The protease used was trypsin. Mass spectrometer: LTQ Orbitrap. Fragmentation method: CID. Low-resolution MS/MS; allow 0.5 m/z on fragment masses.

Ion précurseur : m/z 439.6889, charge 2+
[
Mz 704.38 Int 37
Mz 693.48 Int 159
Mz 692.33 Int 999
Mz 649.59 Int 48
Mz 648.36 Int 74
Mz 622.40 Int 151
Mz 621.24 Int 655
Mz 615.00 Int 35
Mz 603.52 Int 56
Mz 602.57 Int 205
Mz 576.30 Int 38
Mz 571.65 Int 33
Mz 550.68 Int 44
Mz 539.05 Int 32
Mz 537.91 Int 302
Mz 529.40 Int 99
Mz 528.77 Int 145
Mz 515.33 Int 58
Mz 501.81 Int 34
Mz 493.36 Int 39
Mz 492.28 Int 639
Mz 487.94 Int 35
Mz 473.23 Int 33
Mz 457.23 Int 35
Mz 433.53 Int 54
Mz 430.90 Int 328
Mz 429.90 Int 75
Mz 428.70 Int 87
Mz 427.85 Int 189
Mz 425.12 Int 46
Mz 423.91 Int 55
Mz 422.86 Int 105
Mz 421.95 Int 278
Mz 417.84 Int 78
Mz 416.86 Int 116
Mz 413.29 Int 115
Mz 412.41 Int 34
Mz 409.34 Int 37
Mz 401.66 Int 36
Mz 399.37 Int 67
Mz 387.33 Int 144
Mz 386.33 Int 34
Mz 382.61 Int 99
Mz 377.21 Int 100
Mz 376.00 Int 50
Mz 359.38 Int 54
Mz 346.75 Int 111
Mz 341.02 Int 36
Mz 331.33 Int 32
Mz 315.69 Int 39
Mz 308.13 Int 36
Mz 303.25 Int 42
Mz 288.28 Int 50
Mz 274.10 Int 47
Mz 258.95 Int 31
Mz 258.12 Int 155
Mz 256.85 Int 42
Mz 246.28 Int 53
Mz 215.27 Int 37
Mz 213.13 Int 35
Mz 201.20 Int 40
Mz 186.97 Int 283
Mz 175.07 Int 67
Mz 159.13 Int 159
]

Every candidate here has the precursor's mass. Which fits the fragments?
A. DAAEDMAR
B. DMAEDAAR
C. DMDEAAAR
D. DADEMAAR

A: DAAEDMAR.

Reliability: 0.99
Peaks accounted for: y1 at 175.07, y2 at 246.28, y3 at 377.21, y4 at 492.28, y5 at 621.24, y6 at 692.33, y6^2 at 346.75, b2 at 186.97, b3 at 258.12, b7 at 704.38, a2 at 159.13, p-H2O^2 at 430.90, y4 isotope at 493.36, y5 isotope at 622.40, y6 isotope at 693.48